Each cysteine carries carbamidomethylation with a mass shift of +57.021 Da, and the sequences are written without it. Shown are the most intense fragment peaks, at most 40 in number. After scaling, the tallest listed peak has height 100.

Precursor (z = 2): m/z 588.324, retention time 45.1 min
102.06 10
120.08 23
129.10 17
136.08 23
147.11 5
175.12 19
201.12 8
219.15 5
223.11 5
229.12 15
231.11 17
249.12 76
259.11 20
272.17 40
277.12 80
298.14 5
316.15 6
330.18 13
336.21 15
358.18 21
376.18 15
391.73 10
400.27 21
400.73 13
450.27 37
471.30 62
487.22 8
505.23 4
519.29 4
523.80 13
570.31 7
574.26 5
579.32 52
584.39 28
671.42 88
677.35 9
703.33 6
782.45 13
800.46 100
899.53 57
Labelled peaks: y(1) +R = 175.12; y(2) +P = 272.17; y(3) +K = 400.27; y(4) +A = 471.30; y(5) +I = 584.39; y(6) +S = 671.42; y(6)++ = 336.21; y(7) +E = 800.46; y(7)++ = 400.73; y(8) +V = 899.53; y(8)++ = 450.27; y(9)++ +F = 523.80; b(2) +EF = 277.12; b(3) +V = 376.18; b(4) +E = 505.23; y(7)-H2O = 782.45; y(7)-H2O++ = 391.73; b(2)-H2O = 259.11; b(3)-H2O = 358.18; b(4)-H2O = 487.22; b(5)-H2O = 574.26; a(1) = 102.06; a(2) = 249.12; precursor-H2O++ = 579.32; int SI = 201.12; int VE = 229.12; int VES-H2O = 298.14; int VES = 316.15; Imm-F = 120.08
Candidate: EFVESIAKPR (99%)
Elemental formula: C53H86N14O16
Theoretical neutral mass: 1174.6346 Da
Matched intensity: 89%
Protein's organism: Marchantia polymorpha
Measured neutral mass: 1174.633 Da

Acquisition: Organism of origin: Marchantia polymorpha. Conditions of this sample: run type: fraction series; material: thallus with rhizoids; pooled conditions: Tak-1, Tak-2, Mpfer-1, Mpmri-1; extract: strong cation exchange fractionation; fraction: SCX fraction 7. Proteins were subjected to digestion with trypsin. MS/MS on Q Exactive Plus, fragmentation by HCD.